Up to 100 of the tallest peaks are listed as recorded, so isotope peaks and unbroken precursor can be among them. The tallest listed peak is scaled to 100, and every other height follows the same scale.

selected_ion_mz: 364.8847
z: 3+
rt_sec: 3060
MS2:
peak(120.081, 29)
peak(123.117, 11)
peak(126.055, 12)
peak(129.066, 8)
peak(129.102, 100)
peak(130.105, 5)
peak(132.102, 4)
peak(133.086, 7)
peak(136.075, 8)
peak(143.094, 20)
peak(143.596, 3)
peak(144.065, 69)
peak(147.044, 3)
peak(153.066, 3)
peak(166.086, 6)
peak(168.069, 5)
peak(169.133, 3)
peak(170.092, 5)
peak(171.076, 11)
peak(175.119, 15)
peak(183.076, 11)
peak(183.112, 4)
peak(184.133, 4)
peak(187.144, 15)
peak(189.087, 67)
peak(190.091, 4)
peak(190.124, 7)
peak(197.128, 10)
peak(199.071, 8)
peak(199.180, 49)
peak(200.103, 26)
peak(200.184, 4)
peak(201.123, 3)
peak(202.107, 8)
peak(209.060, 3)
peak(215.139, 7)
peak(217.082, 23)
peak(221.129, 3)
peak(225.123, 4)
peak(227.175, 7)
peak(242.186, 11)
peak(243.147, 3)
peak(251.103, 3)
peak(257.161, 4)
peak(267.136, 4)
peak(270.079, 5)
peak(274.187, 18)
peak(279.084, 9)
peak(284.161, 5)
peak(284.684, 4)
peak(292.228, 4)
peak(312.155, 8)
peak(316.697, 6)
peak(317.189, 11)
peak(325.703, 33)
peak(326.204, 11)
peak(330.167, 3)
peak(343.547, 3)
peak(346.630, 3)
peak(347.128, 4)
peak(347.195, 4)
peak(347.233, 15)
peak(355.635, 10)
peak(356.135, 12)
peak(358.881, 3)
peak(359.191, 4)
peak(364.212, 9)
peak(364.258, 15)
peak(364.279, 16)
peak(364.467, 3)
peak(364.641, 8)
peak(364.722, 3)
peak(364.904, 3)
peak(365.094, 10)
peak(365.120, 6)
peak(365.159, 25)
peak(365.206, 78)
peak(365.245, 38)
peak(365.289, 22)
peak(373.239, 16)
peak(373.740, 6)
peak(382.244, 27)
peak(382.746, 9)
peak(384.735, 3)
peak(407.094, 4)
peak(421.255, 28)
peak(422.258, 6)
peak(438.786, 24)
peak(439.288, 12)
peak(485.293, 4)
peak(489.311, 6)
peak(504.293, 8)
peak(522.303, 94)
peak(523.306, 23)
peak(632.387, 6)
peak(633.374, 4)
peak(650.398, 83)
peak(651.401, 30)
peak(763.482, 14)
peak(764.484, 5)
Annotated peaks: 175.119 y(1) +R, 274.187 y(2) +V, 421.255 y(3) +F, 522.303 y(4) +T, 650.398 y(5) +K, 325.703 y(5)++, 763.482 y(6) +I, 382.244 y(6)++, 438.786 y(7)++ +L, 489.311 y(8)++ +T, 217.082 b(2) +DT, 330.167 b(3) +L, 257.161 y(2)-NH3, 504.293 y(4)-H2O, 632.387 y(5)-H2O, 633.374 y(5)-NH3, 316.697 y(5)-H2O++, 317.189 y(5)-NH3++, 373.239 y(6)-H2O++, 199.071 b(2)-H2O, 312.155 b(3)-H2O, 189.087 a(2), 358.881 p-H2O+++, 187.144 internal TL-CO, 197.128 internal TL-H2O, 199.180 internal LI-CO, 215.139 internal TL, 227.175 internal LI, 242.186 internal IK, 120.081 imm(F), 190.091 a(2) isotope, 200.184 internal LI-CO isotope, 326.204 y(5)++ isotope, 373.740 y(6)-H2O++ isotope, 382.746 y(6)++ isotope, 422.258 y(3) isotope, 439.288 y(7)++ isotope, 523.306 y(4) isotope, 651.401 y(5) isotope, 764.484 y(6) isotope
Match: DTLIKTFVR (0.99)
PTMs: none
Precursor mass error: -1.5 ppm
Backbone bonds with an ion: 8 of 8
Protein: Protein unc-13 homolog B (UNC13B, O14795)
Position in protein: 1399-1407
Residues the ladder does not order: none

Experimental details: This sample is of Homo sapiens origin. The sample: strain: LP-1; material: cell line MHC class I immunopeptides; extract: 50% acetonitrile C18 elution. Digestion enzyme: none used. The spectra come from Q Exactive, and fragmentation was by HCD.